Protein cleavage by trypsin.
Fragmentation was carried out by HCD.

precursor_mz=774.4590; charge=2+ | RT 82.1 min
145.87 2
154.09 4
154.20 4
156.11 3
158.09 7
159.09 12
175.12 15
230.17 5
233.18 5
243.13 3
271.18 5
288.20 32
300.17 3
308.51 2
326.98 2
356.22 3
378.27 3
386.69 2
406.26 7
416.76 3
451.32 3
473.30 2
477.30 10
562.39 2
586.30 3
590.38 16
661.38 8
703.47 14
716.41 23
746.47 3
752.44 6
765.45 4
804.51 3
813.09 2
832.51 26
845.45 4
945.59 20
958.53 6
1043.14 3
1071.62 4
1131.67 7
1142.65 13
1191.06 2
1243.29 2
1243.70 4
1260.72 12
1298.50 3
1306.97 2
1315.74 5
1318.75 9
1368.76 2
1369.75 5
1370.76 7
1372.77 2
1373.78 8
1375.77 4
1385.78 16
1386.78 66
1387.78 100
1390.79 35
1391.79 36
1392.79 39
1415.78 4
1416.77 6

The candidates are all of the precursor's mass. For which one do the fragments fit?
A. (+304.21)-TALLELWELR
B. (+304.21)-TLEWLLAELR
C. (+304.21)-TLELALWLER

A: (+304.21)-TALLELWELR. Matched b and y fragment ions: 15 for A, 7 for B and 8 for C.

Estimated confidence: near certain
Fragment assignments: y1-NH3 (158.09), W immonium (159.09), y1 (175.12), y2-NH3 (271.18), y2 (288.20), int LLE (356.22), a1 (378.27), b1 (406.26), b2 (477.30), a3 (562.39), y4-NH3 (586.30), b3 (590.38), b4 (703.47), y5 (716.41), precursor-H2O^2 (765.45), a5 (804.51), b5 (832.51), y6 (845.45), b6 (945.59), y7 (958.53), y8 (1071.62), b7 (1131.67), y9 (1142.65), b8 (1260.72)